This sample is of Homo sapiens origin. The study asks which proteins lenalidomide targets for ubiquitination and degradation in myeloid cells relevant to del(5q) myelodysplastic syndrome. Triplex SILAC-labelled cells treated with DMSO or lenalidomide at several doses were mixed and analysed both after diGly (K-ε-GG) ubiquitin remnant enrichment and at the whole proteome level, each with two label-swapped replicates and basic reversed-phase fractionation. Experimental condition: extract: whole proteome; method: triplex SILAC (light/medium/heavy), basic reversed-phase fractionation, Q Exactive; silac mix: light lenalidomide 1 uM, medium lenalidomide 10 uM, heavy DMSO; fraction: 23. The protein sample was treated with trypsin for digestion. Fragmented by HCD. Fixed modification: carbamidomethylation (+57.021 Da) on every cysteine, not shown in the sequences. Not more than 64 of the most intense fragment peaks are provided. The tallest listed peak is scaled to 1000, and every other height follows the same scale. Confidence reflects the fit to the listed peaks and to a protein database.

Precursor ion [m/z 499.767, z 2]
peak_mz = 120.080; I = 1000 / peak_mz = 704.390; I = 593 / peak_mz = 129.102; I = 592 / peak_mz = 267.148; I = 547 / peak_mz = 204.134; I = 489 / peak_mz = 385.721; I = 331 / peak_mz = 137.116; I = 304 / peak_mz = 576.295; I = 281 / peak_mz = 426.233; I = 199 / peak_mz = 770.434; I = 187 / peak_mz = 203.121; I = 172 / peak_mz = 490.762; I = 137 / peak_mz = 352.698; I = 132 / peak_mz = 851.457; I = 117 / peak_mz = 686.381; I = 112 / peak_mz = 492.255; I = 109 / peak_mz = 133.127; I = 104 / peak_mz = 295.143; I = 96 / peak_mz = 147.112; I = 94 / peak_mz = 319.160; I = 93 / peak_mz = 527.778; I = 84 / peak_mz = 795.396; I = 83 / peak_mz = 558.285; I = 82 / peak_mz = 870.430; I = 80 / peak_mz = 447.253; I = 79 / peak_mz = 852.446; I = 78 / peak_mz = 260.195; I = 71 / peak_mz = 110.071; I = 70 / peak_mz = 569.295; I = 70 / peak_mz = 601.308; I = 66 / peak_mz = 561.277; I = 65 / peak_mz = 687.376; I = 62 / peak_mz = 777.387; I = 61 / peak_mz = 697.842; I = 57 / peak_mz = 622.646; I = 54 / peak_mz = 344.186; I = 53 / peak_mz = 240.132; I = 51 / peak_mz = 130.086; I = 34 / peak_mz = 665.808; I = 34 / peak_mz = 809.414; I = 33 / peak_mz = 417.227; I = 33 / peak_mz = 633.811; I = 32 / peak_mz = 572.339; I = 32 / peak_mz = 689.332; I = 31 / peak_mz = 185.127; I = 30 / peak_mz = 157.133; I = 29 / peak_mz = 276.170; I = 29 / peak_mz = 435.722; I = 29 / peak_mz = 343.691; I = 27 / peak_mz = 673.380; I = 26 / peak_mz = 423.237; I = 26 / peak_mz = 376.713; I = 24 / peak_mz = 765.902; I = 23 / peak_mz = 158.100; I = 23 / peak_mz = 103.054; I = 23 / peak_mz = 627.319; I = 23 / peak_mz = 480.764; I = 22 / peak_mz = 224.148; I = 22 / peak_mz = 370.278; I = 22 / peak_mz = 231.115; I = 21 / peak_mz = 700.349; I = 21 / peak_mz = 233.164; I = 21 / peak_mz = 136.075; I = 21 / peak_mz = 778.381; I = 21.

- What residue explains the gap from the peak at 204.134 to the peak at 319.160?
  A difference of 115.026 is observed; it matches aspartate (D), residue mass 115.027.

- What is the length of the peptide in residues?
  8 amino acid residues.

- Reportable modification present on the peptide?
  No, nothing to report.

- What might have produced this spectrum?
  FFKEKDGK (very strong, 99%)

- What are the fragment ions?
  120.080  immonium F
129.102  y1-H2O
130.086  y1-NH3
147.112  y1
204.134  y2
267.148  a2
276.170  FK internal
295.143  b2
319.160  y3
343.691  y6-H2O^2
344.186  y6-NH3^2
352.698  y6^2
417.227  y7-H2O^2
423.237  b3
426.233  y7^2
447.253  y4
490.762  parent-H2O^2
558.285  y5-H2O
576.295  y5
686.381  y6-H2O
704.390  y6
777.387  b6-H2O
795.396  b6
851.457  y7

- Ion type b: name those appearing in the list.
  b2, b3 and b6.